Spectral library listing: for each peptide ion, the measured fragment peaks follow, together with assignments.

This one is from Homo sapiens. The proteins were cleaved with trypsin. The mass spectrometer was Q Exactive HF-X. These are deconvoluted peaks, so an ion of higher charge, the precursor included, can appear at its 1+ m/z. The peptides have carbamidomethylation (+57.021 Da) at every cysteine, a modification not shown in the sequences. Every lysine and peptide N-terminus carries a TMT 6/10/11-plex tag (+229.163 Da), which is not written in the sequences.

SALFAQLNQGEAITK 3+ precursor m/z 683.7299
```text
101.07 (23%) <imm. Q>
102.05 (5%) <imm. E>
110.07 (78%)
120.08 (40%) <imm. F>
132.08 (5%)
136.08 (9%)
158.09 (5%) <internal-QG-CO>
175.12 (11%)
186.09 (10%) <internal-QG>
197.13 (5%)
200.10 (11%) <internal-AQ>
226.08 (8%)
228.13 (7%) <internal-LN>
230.17 (63%) <whole tag>
243.11 (12%) <internal-NQ>
248.18 (8%)
298.10 (5%)
315.13 (7%) <internal-QGE>
317.20 (6%) <b1>
333.16 (11%)
339.17 (5%)
343.25 (11%)
366.18 (10%)
376.28 (53%) <y1>
388.24 (19%) <b2>
399.20 (9%)
473.33 (12%) <a3>
477.32 (91%) <y2>
477.77 (6%)
499.34 (6%)
501.32 (65%) <b3>
530.35 (7%)
562.36 (13%)
590.41 (38%) <y3>
620.40 (10%) <a4>
648.39 (100%) <b4>
661.44 (39%) <y4>
719.43 (77%) <b5>
736.46 (15%)
756.48 (17%)
758.44 (5%)
790.49 (10%) <y5>
819.49 (14%) <a6>
827.46 (5%)
845.47 (12%)
847.49 (91%) <b6>
855.55 (20%)
922.50 (8%)
960.57 (19%) <b7>
968.63 (15%)
1074.61 (9%) <b8>
1089.59 (5%)
1138.76 (8%)
1202.67 (7%) <b9>
1208.74 (5%)
1211.75 (6%)
1242.67 (6%) <b10-NH3>
1251.84 (7%)
1259.70 (7%) <b10>
1302.76 (13%)
1366.87 (38%)
1435.76 (20%)
1537.81 (7%)
1650.90 (5%)
```
Chance of being right: 0.99